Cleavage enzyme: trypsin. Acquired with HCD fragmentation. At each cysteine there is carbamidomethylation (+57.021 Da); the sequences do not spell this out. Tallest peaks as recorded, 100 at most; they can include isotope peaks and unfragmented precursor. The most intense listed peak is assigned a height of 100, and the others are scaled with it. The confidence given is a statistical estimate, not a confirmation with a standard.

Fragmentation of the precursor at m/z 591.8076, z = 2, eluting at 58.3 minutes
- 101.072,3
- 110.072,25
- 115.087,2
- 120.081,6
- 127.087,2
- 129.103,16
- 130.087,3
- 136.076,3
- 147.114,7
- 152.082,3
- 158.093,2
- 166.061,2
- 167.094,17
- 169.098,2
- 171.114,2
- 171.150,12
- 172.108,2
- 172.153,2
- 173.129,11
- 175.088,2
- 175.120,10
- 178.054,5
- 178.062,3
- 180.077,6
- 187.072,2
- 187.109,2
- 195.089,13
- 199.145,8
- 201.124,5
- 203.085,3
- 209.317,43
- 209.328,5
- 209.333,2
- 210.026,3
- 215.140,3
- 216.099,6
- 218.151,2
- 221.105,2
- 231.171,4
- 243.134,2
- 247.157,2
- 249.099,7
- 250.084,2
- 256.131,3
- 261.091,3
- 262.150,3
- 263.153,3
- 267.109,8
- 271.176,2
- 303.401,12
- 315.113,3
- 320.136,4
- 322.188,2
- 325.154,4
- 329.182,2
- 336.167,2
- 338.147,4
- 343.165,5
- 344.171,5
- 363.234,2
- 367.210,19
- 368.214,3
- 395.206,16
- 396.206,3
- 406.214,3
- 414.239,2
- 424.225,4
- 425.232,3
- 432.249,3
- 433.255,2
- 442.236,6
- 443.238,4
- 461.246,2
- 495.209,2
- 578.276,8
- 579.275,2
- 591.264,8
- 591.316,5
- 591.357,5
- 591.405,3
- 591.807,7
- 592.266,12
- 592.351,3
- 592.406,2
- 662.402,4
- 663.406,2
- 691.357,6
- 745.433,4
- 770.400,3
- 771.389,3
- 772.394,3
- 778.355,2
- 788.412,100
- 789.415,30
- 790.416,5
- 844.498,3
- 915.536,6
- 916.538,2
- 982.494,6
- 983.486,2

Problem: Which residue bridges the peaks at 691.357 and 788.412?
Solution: They sit 97.055 apart, and that matches proline (P) (residue mass 97.053).

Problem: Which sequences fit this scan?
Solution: SIGHPIGMSGAR [high, 99%]

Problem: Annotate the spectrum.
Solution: 175.120 is y1, 578.276 is y6, 691.357 is y7, 788.412 is y8, 982.494 is y10, 201.124 is b2, 395.206 is b4, 158.093 is y1-NH3, 770.400 is y8-H2O, 771.389 is y8-NH3, 173.129 is a2, 367.210 is a4, 591.807 is prec^2, 216.099 is internal SGA, 110.072 is imm H, 368.214 is a4 iso1, 396.206 is b4 iso1, 579.275 is y6 iso1, 772.394 is y8-NH3 iso1, 789.415 is y8 iso1, 790.416 is y8 iso2

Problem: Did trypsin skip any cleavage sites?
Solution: Missed cleavages: none.

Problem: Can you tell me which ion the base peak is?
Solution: m/z 788.412, ion y8, the last 8 residues (PIGMSGAR), charge 1+.

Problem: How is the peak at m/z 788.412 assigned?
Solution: You are looking at y8 at m/z 788.412, which corresponds to the last 8 residues (PIGMSGAR), charge 1+.

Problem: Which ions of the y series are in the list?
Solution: y1, y6, y7, y8 and y10.